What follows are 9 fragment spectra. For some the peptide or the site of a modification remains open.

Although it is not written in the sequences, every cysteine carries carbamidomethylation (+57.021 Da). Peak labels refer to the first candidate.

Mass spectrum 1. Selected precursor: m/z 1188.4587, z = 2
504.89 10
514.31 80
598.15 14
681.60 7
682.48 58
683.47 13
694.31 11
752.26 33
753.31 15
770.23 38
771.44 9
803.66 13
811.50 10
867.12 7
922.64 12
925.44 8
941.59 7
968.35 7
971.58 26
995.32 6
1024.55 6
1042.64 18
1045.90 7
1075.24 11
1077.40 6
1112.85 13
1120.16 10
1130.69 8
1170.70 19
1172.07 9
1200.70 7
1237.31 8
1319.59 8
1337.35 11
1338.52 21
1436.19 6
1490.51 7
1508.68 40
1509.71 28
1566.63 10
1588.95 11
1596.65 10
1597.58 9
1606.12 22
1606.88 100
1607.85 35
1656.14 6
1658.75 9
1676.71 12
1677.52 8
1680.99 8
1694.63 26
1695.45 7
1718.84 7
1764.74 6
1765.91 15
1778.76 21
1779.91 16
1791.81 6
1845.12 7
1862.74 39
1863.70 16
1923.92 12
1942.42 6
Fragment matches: {"514.31": "y6", "598.15": "b5", "682.48": "y8", "683.47": "y8 isotope", "752.26": "b7-H2O", "753.31": "b7-H2O isotope", "770.23": "b7", "811.50": "y9", "922.64": "y19-H3PO4++ or y10-H2O", "971.58": "y19++", "1045.90": "y21-H3PO4++", "1170.70": "y12", "1319.59": "y13-H2O", "1337.35": "y13", "1338.52": "b13-H3PO4", "1508.68": "y16-H3PO4", "1596.65": "b15-H3PO4", "1597.58": "b15-H3PO4 isotope", "1606.88": "y16", "1607.85": "y16 isotope", "1676.71": "b15-H2O", "1677.52": "b15-H2O isotope", "1680.99": "y18-H3PO4", "1694.63": "b15", "1695.45": "b15 isotope", "1764.74": "b17-H3PO4", "1778.76": "y18", "1779.91": "y18 isotope", "1791.81": "b16", "1862.74": "b17", "1863.70": "b17 isotope", "1923.92": "y19-H2O"}
Best candidate: GMFVYGDPGDS(+79.97)DDEEPAPGAGGR
Estimated confidence: 0.99
Explained intensity: 70%
Measured neutral mass: 2374.903 Da

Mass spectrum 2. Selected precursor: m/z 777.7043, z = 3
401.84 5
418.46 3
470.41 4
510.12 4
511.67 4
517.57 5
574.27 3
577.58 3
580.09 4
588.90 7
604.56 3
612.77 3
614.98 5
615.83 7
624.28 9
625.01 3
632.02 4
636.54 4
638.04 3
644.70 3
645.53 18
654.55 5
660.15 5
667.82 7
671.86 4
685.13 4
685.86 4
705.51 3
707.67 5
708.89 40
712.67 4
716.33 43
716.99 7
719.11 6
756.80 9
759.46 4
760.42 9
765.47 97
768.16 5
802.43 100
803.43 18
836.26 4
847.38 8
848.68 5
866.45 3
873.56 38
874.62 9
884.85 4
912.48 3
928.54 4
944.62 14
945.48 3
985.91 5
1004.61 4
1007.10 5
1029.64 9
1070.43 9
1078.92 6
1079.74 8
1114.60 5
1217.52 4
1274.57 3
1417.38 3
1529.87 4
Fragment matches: {"401.84": "y7++", "588.90": "b12-H3PO4++", "638.04": "b12++", "645.53": "b13-H3PO4++", "705.51": "y6", "716.33": "b15-H3PO4++", "756.80": "b15-H2O++ or b15-NH3++", "765.47": "b15++", "802.43": "y7", "803.43": "y7 isotope", "873.56": "y8", "874.62": "y8 isotope", "884.85": "y18++", "944.62": "y9", "945.48": "y9 isotope", "1004.61": "b8", "1029.64": "b20++", "1070.43": "b21-H2O++ or b21-NH3++", "1114.60": "y11", "1217.52": "b11", "1274.57": "b12", "1529.87": "b15"}
Best candidate: KTS(+79.97)S(+79.97)VLDIAAAGLAAPSEQSVR
Estimated confidence: 0.45
Also possible: KT(+79.97)SS(+79.97)VLDIAAAGLAAPSEQSVR - 0.30; KT(+79.97)S(+79.97)SVLDIAAAGLAAPSEQSVR - 0.20
The fragments leave the site open.
Measured neutral mass: 2330.091 Da

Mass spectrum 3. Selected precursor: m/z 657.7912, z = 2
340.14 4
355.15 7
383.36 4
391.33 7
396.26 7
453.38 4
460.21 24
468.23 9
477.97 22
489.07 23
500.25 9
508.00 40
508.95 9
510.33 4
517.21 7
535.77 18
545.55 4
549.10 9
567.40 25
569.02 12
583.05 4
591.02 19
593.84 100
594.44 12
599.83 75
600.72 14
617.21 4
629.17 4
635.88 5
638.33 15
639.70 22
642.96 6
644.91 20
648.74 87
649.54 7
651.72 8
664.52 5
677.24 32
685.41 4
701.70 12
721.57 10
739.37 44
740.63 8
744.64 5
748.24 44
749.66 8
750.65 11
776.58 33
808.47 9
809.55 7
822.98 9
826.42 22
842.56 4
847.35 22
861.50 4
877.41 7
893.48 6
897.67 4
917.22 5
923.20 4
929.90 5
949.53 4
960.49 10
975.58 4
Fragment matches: {"355.15": "b4", "468.23": "b5", "489.07": "y3", "567.40": "b6", "593.84": "y10++", "638.33": "b7", "648.74": "p-H2O++", "677.24": "y5", "739.37": "b8", "748.24": "y6", "808.47": "b9-H2O", "826.42": "b9", "847.35": "y7", "960.49": "y8"}
Best candidate: GAPELVATSS(+79.97)M(+15.99)R
Estimated confidence: 0.95
Explained intensity: 45%
Measured neutral mass: 1313.568 Da

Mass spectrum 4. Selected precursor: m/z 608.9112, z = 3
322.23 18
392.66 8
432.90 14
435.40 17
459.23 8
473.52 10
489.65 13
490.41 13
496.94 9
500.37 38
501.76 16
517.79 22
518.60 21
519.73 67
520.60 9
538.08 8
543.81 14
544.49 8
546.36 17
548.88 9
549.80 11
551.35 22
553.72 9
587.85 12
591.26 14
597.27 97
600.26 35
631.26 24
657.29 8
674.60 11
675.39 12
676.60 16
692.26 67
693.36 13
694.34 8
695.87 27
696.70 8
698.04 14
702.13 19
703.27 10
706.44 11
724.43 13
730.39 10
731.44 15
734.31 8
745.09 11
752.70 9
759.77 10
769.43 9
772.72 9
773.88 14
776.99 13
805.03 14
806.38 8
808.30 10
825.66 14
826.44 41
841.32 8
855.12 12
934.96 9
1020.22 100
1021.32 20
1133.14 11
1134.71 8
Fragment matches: {"322.23": "y2", "435.40": "y3", "631.26": "b10++", "657.29": "b5-H2O", "692.26": "y5", "693.36": "y5 isotope", "695.87": "b11++", "734.31": "a6", "776.99": "b13-H3PO4++", "1020.22": "b8", "1021.32": "b8 isotope"}
Best candidate: M(+15.99)CS(+79.97)LSSEEIQELM(+15.99)R
Estimated confidence: 0.55
Also possible: M(+15.99)CSLS(+79.97)SEEIQELM(+15.99)R - 0.25; M(+15.99)CSLSS(+79.97)EEIQELM(+15.99)R - 0.20
The fragments leave the site open.
Measured neutral mass: 1823.712 Da

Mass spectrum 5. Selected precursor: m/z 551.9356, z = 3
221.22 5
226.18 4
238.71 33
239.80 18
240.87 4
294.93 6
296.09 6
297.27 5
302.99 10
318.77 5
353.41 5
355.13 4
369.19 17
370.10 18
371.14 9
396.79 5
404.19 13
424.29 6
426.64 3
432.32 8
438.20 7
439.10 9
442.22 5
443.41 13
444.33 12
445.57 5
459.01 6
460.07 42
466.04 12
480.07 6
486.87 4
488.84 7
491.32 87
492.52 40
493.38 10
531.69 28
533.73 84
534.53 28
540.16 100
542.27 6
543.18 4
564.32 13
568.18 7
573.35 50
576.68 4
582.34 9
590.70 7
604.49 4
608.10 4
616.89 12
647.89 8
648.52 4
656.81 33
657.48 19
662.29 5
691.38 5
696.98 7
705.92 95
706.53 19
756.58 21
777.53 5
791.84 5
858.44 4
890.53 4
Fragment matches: {"226.18": "b3-H2O", "302.99": "y2 or y5++", "404.19": "y3", "442.22": "b9++", "491.32": "y4", "533.73": "b11-H3PO4++", "573.35": "b11-H2O++", "576.68": "b12-H3PO4++", "582.34": "b11++ or a6", "604.49": "y5", "616.89": "b12-H2O++", "657.48": "y11++", "691.38": "b14-H3PO4++", "705.92": "y12++", "756.58": "y13++", "791.84": "y14++", "858.44": "y7"}
Best candidate: AATPLRADSS(+79.97)LSTQR
Estimated confidence: 0.65
Also possible: AATPLRADS(+79.97)SLSTQR - 0.35
The fragments leave the site open.
Measured neutral mass: 1652.785 Da

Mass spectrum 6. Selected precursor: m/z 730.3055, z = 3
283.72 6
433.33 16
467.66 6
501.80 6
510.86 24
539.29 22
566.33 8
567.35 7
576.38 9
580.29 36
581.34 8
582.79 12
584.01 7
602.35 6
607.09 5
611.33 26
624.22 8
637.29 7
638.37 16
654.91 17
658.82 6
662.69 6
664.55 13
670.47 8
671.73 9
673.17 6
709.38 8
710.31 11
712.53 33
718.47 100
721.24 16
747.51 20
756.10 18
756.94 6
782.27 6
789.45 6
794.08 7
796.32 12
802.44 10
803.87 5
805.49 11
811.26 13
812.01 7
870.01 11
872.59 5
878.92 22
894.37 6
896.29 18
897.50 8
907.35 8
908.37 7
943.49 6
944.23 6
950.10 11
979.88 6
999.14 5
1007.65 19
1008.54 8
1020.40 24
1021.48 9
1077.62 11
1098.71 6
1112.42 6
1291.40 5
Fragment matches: {"433.33": "y3", "510.86": "y8++", "539.29": "y9++", "576.38": "b13-H2O++", "580.29": "y4", "582.79": "y10++", "602.35": "y11-H2O++", "611.33": "y11++", "654.91": "y12++", "796.32": "y14++ or b17-H2O++", "803.87": "y15-H3PO4++", "805.49": "b17++", "870.01": "b18-H2O++", "878.92": "b18++", "894.37": "b19-H3PO4++", "896.29": "y16++ or y17-H3PO4++", "943.49": "b19++", "999.14": "b20-H2O++", "1020.40": "y8", "1021.48": "y8 isotope", "1077.62": "y9", "1112.42": "b12"}
Best candidate: AAASPSNT(+79.97)TSGSGPDDLFEER
Estimated confidence: 0.45
Also possible: AAAS(+79.97)PSNTTSGSGPDDLFEER - 0.30; AAASPS(+79.97)NTTSGSGPDDLFEER - 0.15; AAASPSNTT(+79.97)SGSGPDDLFEER - 0.05
The fragments leave the site open.
Measured neutral mass: 2187.895 Da

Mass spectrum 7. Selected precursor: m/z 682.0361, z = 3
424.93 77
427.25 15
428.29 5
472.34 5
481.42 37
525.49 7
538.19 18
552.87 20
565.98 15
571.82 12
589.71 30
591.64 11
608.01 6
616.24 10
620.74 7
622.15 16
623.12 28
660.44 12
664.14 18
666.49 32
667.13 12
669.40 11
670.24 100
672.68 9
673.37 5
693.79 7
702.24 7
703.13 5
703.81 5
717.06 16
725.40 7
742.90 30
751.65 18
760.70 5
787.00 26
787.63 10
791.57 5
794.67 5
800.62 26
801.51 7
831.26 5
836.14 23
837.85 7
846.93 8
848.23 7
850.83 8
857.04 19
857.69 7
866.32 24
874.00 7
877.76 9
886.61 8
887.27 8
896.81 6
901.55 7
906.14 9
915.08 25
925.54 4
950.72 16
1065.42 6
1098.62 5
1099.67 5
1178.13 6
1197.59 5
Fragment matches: {"424.93": "y7++", "427.25": "b6-H2O", "428.29": "b6-H2O isotope", "481.42": "y8++", "538.19": "y9++", "589.71": "b13-H2O++", "591.64": "y16+++", "623.12": "y11++", "666.49": "y12++", "717.06": "y13++", "751.65": "y6", "800.62": "y14++ or b9", "836.14": "y15++", "837.85": "y16-H3PO4++", "866.32": "y17-H3PO4++", "877.76": "y16-H2O++", "886.61": "y16++ or b19-H3PO4++", "906.14": "y17-H2O++", "915.08": "y17++", "950.72": "y18++", "1098.62": "b13-H3PO4"}
Best candidate: GSAGTAS(+79.97)TSGLLLPPLRPLR
Estimated confidence: 0.90
Explained intensity: 47%
Measured neutral mass: 2043.086 Da

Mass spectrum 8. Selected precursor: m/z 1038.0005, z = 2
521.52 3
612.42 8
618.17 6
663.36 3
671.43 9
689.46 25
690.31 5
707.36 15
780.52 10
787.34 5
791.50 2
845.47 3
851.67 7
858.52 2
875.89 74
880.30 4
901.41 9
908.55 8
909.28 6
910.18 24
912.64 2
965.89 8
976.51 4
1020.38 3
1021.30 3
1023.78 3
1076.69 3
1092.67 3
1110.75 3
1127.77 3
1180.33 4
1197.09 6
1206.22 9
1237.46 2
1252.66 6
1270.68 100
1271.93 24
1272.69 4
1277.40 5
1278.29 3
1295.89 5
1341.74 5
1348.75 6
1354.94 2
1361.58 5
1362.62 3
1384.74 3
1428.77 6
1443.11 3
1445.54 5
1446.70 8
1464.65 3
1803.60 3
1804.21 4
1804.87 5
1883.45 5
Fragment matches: {"612.42": "y6", "671.43": "y15++", "707.36": "b8-H3PO4", "780.52": "y8", "787.34": "b8-H2O", "851.67": "y9", "875.89": "y19++", "901.41": "b10-H3PO4", "908.55": "y10", "910.18": "y20-H3PO4++", "1076.69": "y12", "1252.66": "y14-H2O", "1270.68": "y14", "1341.74": "y15"}
Best candidate: GTS(+79.97)PPLTAPPPAGAPAPGGEPR
Estimated confidence: 0.95
Explained intensity: 57%
Measured neutral mass: 2073.986 Da

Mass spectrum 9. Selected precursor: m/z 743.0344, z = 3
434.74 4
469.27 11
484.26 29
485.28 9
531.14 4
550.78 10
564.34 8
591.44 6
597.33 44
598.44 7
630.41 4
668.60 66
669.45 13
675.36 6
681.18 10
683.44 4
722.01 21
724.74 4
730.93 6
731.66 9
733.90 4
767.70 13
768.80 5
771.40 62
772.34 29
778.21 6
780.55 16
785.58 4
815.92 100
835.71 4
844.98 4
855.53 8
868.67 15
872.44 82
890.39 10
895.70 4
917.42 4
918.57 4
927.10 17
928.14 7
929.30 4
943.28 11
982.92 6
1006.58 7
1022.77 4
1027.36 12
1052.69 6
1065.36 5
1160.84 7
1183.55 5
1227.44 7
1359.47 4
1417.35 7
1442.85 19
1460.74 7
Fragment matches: {"484.26": "y4", "485.28": "y4 isotope", "564.34": "b10-H2O++", "597.33": "y5", "598.44": "y5 isotope", "668.60": "y6", "669.45": "y6 isotope", "722.01": "b13-H2O++", "730.93": "b13++", "767.70": "y7", "768.80": "y7 isotope", "771.40": "y14++ or b14-H2O++", "780.55": "b14++", "815.92": "b15++", "868.67": "y8", "872.44": "b16++", "917.42": "b8", "943.28": "y16++", "1027.36": "b19++", "1359.47": "b12", "1460.74": "b13"}
Best candidate: AIASY(+79.97)TDDLDDVTVALPLVR
Estimated confidence: 0.40
Also possible: AIAS(+79.97)YTDDLDDVTVALPLVR - 0.35; AIASYT(+79.97)DDLDDVTVALPLVR - 0.10
The fragments leave the site open.
Measured neutral mass: 2226.081 Da

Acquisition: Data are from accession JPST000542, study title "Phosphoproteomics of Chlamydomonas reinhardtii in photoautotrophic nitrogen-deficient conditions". The protein sample was treated with trypsin for digestion. Measured on LTQ Orbitrap. MS2 resolution: low (0.5 m/z tolerance).